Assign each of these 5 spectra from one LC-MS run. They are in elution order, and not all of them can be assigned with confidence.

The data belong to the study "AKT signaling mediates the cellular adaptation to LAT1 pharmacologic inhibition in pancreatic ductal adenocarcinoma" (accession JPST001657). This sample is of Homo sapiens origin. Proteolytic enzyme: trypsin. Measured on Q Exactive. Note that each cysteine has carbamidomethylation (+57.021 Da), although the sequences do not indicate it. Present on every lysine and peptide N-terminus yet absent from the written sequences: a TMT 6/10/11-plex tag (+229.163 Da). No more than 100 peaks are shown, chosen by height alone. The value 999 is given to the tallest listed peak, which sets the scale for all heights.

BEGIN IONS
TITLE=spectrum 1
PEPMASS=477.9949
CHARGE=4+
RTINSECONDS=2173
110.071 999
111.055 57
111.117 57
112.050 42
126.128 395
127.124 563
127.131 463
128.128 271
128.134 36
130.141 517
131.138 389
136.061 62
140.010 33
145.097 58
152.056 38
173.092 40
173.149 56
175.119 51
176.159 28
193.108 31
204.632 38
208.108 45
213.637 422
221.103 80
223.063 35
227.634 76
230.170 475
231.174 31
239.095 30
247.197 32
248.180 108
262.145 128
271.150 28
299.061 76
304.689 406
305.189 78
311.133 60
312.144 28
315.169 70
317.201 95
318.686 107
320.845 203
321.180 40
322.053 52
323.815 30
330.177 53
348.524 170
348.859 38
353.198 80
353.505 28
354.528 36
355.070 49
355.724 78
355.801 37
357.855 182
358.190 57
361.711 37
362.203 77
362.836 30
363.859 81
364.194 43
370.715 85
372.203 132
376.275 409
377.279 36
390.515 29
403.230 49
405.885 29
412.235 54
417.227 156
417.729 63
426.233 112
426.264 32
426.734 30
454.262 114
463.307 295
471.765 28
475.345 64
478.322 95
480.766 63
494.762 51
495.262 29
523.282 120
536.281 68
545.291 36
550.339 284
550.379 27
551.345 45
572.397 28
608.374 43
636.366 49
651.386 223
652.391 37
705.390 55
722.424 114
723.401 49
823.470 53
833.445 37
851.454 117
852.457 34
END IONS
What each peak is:
376.275,y1
463.307,y2
550.339,y3
651.386,y4
722.424,y5
361.711,y5²⁺
823.470,y6
412.235,y6²⁺
480.766,y7²⁺
320.845,y7³⁺
317.201,b1
454.262,b2
227.634,b2²⁺
311.133,b3²⁺
362.836,b7³⁺
705.390,y5-NH3
353.198,y5-NH3²⁺
403.230,y6-H2O²⁺
471.765,y7-H2O²⁺
536.281,y8-NH3²⁺
523.282,b3-H3PO4
262.145,b3-H3PO4²⁺
636.366,b4-H3PO4
318.686,b4-H3PO4²⁺
723.401,b5-H3PO4
362.203,b5-H3PO4²⁺
851.454,b6-H3PO4
426.233,b6-H3PO4²⁺
494.762,b7-H3PO4²⁺
426.264,a2
145.097,TA-CO internal
173.092,TA internal
110.071,imm(H)
230.170,whole tag
126.128,reporter
127.124,reporter
127.131,reporter
128.128,reporter
128.134,reporter
130.141,reporter
131.138,reporter
231.174,whole tag M+1
321.180,y7³⁺ M+1
377.279,y1 M+1
426.734,b6-H3PO4²⁺ M+1
495.262,b7-H3PO4²⁺ M+1
551.345,y3 M+1
652.391,y4 M+1
852.457,b6-H3PO4 M+1
Peptide call: SHS(ph)LSQHTATSSK (99%)
Calculated monoisotopic mass: 1907.9508 Da
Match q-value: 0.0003
Order taken from the database: L4-Q6

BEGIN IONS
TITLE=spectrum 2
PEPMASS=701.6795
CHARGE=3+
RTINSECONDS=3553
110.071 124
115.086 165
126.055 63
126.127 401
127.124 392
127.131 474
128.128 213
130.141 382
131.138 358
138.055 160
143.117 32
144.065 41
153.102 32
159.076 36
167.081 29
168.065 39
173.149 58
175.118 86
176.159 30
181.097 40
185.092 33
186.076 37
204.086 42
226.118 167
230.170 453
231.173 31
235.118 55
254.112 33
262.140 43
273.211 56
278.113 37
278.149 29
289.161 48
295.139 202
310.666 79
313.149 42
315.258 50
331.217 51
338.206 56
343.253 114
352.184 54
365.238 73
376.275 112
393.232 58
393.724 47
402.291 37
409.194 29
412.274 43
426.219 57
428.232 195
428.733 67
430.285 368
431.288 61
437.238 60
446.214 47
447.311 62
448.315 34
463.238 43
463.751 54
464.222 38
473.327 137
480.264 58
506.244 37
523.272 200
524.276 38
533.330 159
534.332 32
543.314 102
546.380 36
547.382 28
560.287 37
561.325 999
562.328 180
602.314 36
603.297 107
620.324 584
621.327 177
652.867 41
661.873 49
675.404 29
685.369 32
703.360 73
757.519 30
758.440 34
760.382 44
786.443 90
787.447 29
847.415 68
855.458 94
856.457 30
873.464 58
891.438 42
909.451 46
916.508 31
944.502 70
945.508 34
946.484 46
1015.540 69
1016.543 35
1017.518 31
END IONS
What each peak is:
175.118,y1
289.161,y2
426.219,y3
523.272,y4
262.140,y4²⁺
620.324,y5
310.666,y5²⁺
343.253,b1
430.285,b2
561.325,b3
786.443,b5
873.464,b6
944.502,b7
1015.540,b8
409.194,y3-NH3
506.244,y4-NH3
603.297,y5-NH3
703.360,y6-H3PO4
352.184,y6-H3PO4²⁺
891.438,y8-H3PO4
412.274,b2-H2O
543.314,b3-H2O
855.458,b6-H2O
315.258,a1
402.291,a2
533.330,a3
758.440,a5
916.508,a7
159.076,SA internal
226.118,PQ internal
235.118,PH internal
295.139,PQS-H2O internal
313.149,PQS internal
446.214,PPHN internal
110.071,imm(H)
230.170,whole tag
126.127,reporter
127.124,reporter
127.131,reporter
128.128,reporter
130.141,reporter
131.138,reporter
231.173,whole tag M+1
431.288,b2 M+1
524.276,y4 M+1
534.332,a3 M+1
562.328,b3 M+1
621.327,y5 M+1
787.447,b5 M+1
856.457,b6-H2O M+1
945.508,b7 M+1
1016.543,b8 M+1
Peptide call: LSMPQSAAVSTT(ph)PPHNR (98%)
Calculated monoisotopic mass: 2102.0183 Da
Order taken from the database: P4-Q5, V9-T12

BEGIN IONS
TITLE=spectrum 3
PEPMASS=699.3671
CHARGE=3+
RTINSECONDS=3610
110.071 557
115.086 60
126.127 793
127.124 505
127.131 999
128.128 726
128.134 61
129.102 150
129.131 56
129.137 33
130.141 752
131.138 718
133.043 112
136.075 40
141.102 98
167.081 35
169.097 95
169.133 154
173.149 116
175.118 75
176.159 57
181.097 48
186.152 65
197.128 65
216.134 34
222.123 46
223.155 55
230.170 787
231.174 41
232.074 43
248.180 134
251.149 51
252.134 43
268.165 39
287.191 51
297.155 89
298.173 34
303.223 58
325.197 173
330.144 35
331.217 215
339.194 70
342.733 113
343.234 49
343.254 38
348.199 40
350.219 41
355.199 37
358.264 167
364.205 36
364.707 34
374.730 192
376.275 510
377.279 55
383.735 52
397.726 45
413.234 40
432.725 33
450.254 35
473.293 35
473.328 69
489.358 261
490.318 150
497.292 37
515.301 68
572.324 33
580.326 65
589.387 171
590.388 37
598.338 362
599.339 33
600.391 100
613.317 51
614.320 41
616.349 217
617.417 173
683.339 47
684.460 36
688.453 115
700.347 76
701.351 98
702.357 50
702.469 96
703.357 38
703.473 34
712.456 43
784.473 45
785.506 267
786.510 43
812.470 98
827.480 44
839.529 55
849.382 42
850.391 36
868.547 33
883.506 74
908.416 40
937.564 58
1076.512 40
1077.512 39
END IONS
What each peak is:
376.275,y1
489.358,y2
617.417,y3
688.453,y4
785.506,y5
331.217,b1
515.301,b3
616.349,b4
812.470,b6
883.506,b7
358.264,y1-H2O
600.391,y3-NH3
868.547,y6-H3PO4
683.339,y10-H2O²⁺
497.292,b3-H2O
598.338,b4-H2O
303.223,a1
784.473,a6
268.165,PVA internal
297.155,PAQ internal
298.173,TPV internal
133.043,imm(C(cam))
230.170,whole tag
126.127,reporter
127.124,reporter
127.131,reporter
128.128,reporter
128.134,reporter
129.131,reporter
129.137,reporter
130.141,reporter
131.138,reporter
231.174,whole tag M+1
377.279,y1 M+1
599.339,b4-H2O M+1
786.510,y5 M+1
Peptide call: TPSTPVACST(ph)PAQLK (85%) or TPSTPVACS(ph)TPAQLK (10%)
Calculated monoisotopic mass: 2095.0790 Da
Order taken from the database: P2-S3, P5-V6, C8-T10

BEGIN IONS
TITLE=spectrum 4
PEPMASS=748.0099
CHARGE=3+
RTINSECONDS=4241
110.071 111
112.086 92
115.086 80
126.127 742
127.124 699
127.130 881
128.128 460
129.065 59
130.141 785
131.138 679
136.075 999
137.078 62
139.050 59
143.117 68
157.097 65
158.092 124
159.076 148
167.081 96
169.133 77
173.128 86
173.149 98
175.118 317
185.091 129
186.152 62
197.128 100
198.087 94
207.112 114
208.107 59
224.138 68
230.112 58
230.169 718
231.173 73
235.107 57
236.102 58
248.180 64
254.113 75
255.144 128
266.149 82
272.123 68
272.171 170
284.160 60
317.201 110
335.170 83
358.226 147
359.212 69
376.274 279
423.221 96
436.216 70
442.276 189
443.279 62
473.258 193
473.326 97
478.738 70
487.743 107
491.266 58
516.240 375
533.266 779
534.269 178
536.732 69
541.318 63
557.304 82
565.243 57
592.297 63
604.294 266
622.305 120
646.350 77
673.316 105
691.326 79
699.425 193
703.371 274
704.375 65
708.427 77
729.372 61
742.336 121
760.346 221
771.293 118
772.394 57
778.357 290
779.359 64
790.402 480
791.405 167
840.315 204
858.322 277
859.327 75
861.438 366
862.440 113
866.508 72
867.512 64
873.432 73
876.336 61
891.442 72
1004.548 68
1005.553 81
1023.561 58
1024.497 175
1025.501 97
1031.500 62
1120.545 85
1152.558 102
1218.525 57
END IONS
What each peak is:
175.118,y1
436.216,y4
533.266,y5
646.350,y6
703.371,y7
790.402,y8
861.438,y9
1024.497,y10
1152.558,y12
317.201,b1
491.266,b3
622.305,b4
876.336,b6
1218.525,b10
158.092,y1-NH3
516.240,y5-NH3
772.394,y8-H2O
473.258,b3-H2O
604.294,b4-H2O
691.326,b5-H3PO4
771.293,b5-H2O
778.357,b6-H3PO4
858.322,b6-H2O
891.442,b7-H3PO4
1120.545,b10-H3PO4
742.336,prec-NH3³⁺
129.065,GA internal
157.097,PS-CO internal
159.076,TG internal
167.081,PS-H2O internal
185.091,PS internal
207.112,AY-CO internal
230.112,TGA internal
235.107,AY internal
254.113,PSS-H2O internal
272.123,PSS internal
112.086,imm(R-NH3)
136.075,imm(Y)
230.169,whole tag
126.127,reporter
127.124,reporter
127.130,reporter
128.128,reporter
130.141,reporter
131.138,reporter
137.078,imm(Y) M+1
231.173,whole tag M+1
534.269,y5 M+1
704.375,y7 M+1
779.359,b6-H3PO4 M+1
791.405,y8 M+1
859.327,b6-H2O M+1
862.440,y9 M+1
1025.501,y10 M+1
Peptide call: SSSMS(ph)SLTGAYASGIPSSSR (65%) or SSSMSS(ph)LTGAYASGIPSSSR (15%) or SSS(ph)MSSLTGAYASGIPSSSR (5%)

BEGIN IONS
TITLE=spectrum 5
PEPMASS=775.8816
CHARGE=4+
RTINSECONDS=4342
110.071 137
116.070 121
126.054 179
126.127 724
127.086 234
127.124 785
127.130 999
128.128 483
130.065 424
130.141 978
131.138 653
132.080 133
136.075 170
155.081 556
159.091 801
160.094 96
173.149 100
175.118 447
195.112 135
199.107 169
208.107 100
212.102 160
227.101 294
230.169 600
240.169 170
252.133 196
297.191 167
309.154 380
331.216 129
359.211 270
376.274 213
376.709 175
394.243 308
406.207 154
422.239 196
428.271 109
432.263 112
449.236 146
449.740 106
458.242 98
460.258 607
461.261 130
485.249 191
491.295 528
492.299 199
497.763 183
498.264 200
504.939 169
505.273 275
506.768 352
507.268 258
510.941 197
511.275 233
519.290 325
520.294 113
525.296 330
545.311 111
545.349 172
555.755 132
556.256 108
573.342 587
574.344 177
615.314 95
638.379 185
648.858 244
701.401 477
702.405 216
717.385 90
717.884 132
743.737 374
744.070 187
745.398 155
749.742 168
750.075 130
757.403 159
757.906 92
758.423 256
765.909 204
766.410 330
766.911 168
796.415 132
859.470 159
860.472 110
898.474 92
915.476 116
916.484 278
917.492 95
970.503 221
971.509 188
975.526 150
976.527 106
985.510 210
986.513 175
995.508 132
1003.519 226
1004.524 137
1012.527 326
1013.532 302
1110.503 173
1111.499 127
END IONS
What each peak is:
175.118,y1
331.216,y2
428.271,y3
1110.503,y9
555.755,y9²⁺
359.211,b1
460.258,b2
573.342,b3
701.401,b4
758.423,b5
859.470,b6
916.484,b7
1003.519,b8
915.476,y8-H3PO4
458.242,y8-H3PO4²⁺
1012.527,y9-H3PO4
506.768,y9-H3PO4²⁺
717.385,y14-H3PO4²⁺
765.909,y15-H3PO4²⁺
898.474,b7-H2O
985.510,b8-H2O
432.263,a2
545.349,a3
975.526,a8
212.102,GPG internal
252.133,PPG internal
309.154,PGPG internal
406.207,PPGPG internal
422.239,PGPGI internal
519.290,PPGPGI internal
136.075,imm(Y)
159.091,imm(W)
230.169,whole tag
126.127,reporter
127.124,reporter
127.130,reporter
128.128,reporter
130.141,reporter
131.138,reporter
160.094,imm(W) M+1
461.261,b2 M+1
507.268,y9-H3PO4²⁺ M+1
520.294,PPGPGI internal M+1
556.256,y9²⁺ M+1
574.344,b3 M+1
702.405,b4 M+1
717.884,y14-H3PO4²⁺ M+1
766.410,y15-H3PO4²⁺ M+1
766.911,y15-H3PO4²⁺ M+2
860.472,b6 M+1
917.492,b7 M+1
976.527,a8 M+1
986.513,b8-H2O M+1
1004.524,b8 M+1
1013.532,y9-H3PO4 M+1
1111.499,y9 M+1
Peptide call: ETIQGTGSWGPEPPGPGIPPAYSS(ph)PRR (60%) or ETIQGTGSWGPEPPGPGIPPAYS(ph)SPRR (40%)